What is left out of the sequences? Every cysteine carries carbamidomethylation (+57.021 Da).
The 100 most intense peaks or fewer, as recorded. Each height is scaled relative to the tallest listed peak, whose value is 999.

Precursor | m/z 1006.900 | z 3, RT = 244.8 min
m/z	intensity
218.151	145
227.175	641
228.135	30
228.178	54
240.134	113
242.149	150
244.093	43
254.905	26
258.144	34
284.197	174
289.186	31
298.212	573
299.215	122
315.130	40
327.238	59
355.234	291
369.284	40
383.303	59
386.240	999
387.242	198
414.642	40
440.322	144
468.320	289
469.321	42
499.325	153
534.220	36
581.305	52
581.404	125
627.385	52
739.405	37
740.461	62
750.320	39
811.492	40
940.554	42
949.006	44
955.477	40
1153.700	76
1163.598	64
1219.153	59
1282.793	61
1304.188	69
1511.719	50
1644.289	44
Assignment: ILAIGLINEALDEGDAQKTLQALQIPAAK selected as M+1
Assignment confidence: 90%
Modified residues: none; Calculated monoisotopic mass: 3016.6809 Da; Source protein: Ras GTPase-activating-like protein IQGAP1 (IQGAP1, P46940); Precursor neutral mass: 3017.678 Da (M+1 peak); Residues whose order the peaks leave open: I4-G5, I7-L11, D12-K18, T19-A22, A28-K29
Explained peaks:
218.151	y2
227.175	b2
228.135	internal IN
228.178	b2 iso1
240.134	internal PAA
242.149	internal LQ
244.093	internal NE
284.197	internal IGL
289.186	y3
298.212	b3
299.215	b3 iso1
315.130	internal NEA
355.234	internal LQI
386.240	y4
387.242	y4 iso1
440.322	a5
468.320	b5
469.321	b5 iso1
499.325	y5
581.404	b6
627.385	y6
740.461	y7
949.006	y18(2+)
1153.700	y11
1219.153	y23(2+)

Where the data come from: This one is from Homo sapiens. Conditions of this sample: material: colon mucosa biopsy (sigmoid); clinical group: healthy control; method: nanoLC C18, Q Exactive Plus, positive DDA, label-free. The protein sample was treated with trypsin for digestion. For these spectra the fragmentation method was HCD.